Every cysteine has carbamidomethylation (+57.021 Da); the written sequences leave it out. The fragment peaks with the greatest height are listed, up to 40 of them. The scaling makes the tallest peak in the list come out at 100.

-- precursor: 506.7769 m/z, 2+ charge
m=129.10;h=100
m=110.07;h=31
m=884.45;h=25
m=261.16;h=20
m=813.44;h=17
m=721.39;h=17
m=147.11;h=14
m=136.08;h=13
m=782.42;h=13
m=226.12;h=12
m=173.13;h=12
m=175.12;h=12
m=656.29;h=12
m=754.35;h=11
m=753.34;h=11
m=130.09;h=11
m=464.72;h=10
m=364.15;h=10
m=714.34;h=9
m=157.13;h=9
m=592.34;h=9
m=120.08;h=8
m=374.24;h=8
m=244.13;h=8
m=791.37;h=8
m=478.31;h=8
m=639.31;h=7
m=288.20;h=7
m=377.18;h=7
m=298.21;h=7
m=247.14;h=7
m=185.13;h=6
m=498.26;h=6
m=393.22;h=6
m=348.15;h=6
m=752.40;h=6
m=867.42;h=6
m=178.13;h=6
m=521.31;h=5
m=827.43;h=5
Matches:
- KYEAFLNK (confidence 99%)
Modifications: none
Mass error: +0.3 ppm
Matched intensity: 55%
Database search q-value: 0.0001
Observed mass: 1011.539 Da
Order taken from the database: none
Ion assignments:
- 120.08: F immonium
- 129.10: y1-H2O
- 130.09: y1-NH3
- 136.08: Y immonium
- 147.11: y1
- 244.13: y2-NH3
- 261.16: y2
- 348.15: internal-EAF
- 364.15: internal-YEA
- 374.24: y3
- 498.26: parent-NH3 2+
- 521.31: y4
- 592.34: y5
- 639.31: b5
- 721.39: y6
- 752.40: b6
- 867.42: y7-NH3
- 884.45: y7

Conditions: The material is from Homo sapiens. Experimental condition: material: right atrium biopsy; clinical group: mitral valve regurgitation; fraction: 2. Digestion of the proteins employed trypsin. Instrument: Q Exactive, HCD.